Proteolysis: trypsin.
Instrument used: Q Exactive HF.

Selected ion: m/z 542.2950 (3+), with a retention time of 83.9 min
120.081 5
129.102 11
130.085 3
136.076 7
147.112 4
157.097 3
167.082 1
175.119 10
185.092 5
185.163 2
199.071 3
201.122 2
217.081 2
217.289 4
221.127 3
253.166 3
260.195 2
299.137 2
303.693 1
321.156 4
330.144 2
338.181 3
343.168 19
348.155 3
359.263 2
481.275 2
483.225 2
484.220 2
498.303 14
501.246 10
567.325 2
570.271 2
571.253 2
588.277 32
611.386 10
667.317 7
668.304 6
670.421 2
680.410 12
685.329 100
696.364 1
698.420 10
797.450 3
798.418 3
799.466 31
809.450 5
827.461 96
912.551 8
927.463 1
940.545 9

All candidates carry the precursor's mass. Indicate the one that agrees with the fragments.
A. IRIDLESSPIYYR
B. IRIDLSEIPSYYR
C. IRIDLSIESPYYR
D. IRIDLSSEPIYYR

Choice B, IRIDLSEIPSYYR. b and y ions that find a matching peak: 7 for A, 13 for B, 10 for C and 7 for D.

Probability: 99%
Matched peaks:
175.12: y1
338.18: y2
501.25: y3
588.28: y4
685.33: y5
343.17: y5(2+)
798.42: y6
927.46: y7
498.30: b4
611.39: b5
698.42: b6
827.46: b7
940.55: b8
321.16: y2-17
484.22: y3-17
570.27: y4-18
571.25: y4-17
667.32: y5-18
668.30: y5-17
253.17: b2-17
481.28: b4-17
680.41: b6-18
809.45: b7-18
670.42: a6
799.47: a7
912.55: a8
157.10: internal PS-28
167.08: internal PS-18
185.09: internal PS
199.07: internal SE-18
201.12: internal LS
217.08: internal SE
330.14: internal PSY-18
348.16: internal PSY
136.08: imm(Y)